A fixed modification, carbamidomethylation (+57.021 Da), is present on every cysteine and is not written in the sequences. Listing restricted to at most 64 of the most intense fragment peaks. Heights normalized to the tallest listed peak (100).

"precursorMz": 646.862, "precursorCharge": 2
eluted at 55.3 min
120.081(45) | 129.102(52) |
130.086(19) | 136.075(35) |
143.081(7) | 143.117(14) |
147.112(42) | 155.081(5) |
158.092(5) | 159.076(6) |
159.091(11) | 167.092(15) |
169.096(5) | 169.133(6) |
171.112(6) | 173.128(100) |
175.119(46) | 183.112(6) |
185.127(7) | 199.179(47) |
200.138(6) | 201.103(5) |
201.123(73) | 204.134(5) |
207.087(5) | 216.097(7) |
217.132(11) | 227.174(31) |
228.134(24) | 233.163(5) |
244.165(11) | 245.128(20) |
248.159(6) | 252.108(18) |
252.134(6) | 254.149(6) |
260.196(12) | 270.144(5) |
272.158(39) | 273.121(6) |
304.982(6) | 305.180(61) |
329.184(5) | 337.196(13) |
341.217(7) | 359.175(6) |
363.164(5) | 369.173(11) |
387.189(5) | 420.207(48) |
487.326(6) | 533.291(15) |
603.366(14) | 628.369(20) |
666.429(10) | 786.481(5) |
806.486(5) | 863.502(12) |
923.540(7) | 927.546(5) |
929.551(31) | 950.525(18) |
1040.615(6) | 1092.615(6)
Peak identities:
- y1 +K, 147.112
- y2 +I, 260.196
- y4 +NI, 487.326
- y7 +GYV, 806.486
- y8 +G, 863.502
- y9 +S, 950.525
- y11 +AA, 1092.615
- b2 +SL, 201.123
- b3 +A, 272.158
- y1-H2O, 129.102
- y1-NH3, 130.086
- b2-H2O, 183.112
- b3-H2O, 254.149
- a2, 173.128
- a3, 244.165
- ASG internal, 216.097
- NII internal, 341.217
- imm. Y, 136.075
Likeliest peptide: SLAASGGYVNIIK (0.99)
Monoisotopic mass: 1291.7136 Da
Explained intensity: 41%
Backbone bonds with an ion: 8 of 12
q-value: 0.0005
Measured neutral mass: 1291.709 Da
Order not fixed by the main ion series: S1-L2, G7-V9, N10-I11

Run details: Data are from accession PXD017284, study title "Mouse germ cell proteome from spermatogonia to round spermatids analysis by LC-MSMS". Sample species: Mus musculus. Experimental condition: material: male germ cells; fraction: fraction 5. Digestion was done with trypsin. MS instrument: Q Exactive HF | fragmentation: HCD.